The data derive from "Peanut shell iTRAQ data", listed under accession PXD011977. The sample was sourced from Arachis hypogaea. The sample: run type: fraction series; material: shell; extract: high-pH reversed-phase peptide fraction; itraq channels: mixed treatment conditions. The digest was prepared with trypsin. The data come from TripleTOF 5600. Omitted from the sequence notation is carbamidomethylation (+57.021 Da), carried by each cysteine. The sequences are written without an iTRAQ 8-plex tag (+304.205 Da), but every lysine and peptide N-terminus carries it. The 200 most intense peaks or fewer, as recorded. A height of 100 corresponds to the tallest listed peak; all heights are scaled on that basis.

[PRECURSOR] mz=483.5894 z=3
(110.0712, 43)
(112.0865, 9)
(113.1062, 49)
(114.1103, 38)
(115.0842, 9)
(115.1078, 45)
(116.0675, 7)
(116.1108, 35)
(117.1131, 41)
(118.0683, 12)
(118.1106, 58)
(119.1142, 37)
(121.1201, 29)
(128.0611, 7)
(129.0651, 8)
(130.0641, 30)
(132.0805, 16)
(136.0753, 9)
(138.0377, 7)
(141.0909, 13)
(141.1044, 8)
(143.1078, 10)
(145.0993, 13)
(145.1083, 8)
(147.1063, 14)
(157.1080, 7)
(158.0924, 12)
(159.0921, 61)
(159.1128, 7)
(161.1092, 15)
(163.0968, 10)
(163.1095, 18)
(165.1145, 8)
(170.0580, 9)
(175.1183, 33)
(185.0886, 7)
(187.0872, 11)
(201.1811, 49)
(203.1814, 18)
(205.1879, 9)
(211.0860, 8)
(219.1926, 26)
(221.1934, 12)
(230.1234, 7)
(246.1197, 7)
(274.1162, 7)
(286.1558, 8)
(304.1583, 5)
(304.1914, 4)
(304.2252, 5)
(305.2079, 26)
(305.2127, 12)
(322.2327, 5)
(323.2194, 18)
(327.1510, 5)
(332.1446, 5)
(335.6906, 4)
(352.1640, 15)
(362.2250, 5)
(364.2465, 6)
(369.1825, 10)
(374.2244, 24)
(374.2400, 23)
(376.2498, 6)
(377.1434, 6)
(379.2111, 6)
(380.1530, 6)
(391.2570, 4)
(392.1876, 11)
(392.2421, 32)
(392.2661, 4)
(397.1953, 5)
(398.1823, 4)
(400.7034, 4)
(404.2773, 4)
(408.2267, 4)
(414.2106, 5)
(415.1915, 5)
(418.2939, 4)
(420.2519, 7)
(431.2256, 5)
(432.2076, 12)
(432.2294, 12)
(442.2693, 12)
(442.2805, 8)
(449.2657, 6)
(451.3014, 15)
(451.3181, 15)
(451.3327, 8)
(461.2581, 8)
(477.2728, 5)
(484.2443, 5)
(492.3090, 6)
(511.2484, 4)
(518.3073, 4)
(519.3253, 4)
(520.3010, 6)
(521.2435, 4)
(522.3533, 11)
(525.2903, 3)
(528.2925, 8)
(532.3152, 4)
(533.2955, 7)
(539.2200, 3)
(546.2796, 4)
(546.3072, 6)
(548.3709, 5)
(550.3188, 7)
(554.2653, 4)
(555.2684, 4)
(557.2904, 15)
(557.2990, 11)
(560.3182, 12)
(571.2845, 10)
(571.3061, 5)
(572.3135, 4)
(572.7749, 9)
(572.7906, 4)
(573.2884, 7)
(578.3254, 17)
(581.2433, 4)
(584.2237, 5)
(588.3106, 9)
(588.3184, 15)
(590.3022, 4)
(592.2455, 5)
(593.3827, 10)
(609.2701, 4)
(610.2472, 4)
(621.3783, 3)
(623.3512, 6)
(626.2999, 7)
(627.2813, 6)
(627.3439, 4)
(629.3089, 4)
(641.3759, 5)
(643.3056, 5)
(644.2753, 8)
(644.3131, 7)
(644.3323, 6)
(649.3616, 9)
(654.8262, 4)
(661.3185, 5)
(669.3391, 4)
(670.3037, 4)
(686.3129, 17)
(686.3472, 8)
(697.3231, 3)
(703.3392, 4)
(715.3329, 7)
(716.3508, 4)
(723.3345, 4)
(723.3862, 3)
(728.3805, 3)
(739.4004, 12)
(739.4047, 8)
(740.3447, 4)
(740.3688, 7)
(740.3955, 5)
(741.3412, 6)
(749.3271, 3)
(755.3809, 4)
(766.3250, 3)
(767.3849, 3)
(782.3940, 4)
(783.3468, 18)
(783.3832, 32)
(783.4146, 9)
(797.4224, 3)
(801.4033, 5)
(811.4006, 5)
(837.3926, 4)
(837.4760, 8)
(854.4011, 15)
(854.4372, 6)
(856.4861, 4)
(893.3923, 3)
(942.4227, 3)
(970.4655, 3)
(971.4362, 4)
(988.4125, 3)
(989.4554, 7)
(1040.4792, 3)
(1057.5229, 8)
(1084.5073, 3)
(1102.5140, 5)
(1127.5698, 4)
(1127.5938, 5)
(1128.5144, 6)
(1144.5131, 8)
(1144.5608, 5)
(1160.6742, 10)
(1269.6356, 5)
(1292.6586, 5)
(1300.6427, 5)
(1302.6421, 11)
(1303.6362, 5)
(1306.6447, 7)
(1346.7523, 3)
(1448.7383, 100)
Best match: SWAPDRQER
Confidence: confident, 99%
Not ruled out: nothing close
Modifications: only the fixed ones | Molecular formula: C55[13C]7H97N20[15N]O19 | Calculated mass: 1447.7475 Da | Cleavages seen: 7 of 8 | Source protein: Catalase (Ahy_A08g037744, A0A445BRP0) | Protein positions: 436-444 | Taxon: Arachis hypogaea | Observed mass: 1447.746 Da
What each peak is:
- Imm-W, 159.0921
- reporter, 118.1106
- reporter, 113.1062
- reporter, 115.1078
- reporter, 117.1131
- reporter, 114.1103
- reporter, 119.1142
- reporter, 116.1108
- y1, 175.1183
- b1, 392.2421
- y6-NH3, 783.3832
- reporter, 121.1201
- y5-NH3, 686.3129
- b2, 578.3254
- y7-NH3, 854.4011
- y4, 588.3184
- y1-NH3, 158.0924
- b2-H2O, 560.3182
- tag ion, 305.2127
- y6-NH3++, 392.1876
- y4-NH3, 571.2845
- Imm-R-NH3, 112.0865
- b3, 649.3616
- y2-H2O, 286.1558
- y8, 1057.5229
- a2, 550.3188
- y1-H2O, 157.1080
- a1, 364.2465
- y3-H2O, 414.2106
- y3-NH3, 415.1915
- y2, 304.1583
- b7-H2O, 1127.5938
- y6++, 400.7034
- y5, 703.3392
- b8-NH3++, 629.3089
- y6-H2O, 782.3940
- y8-NH3, 1040.4792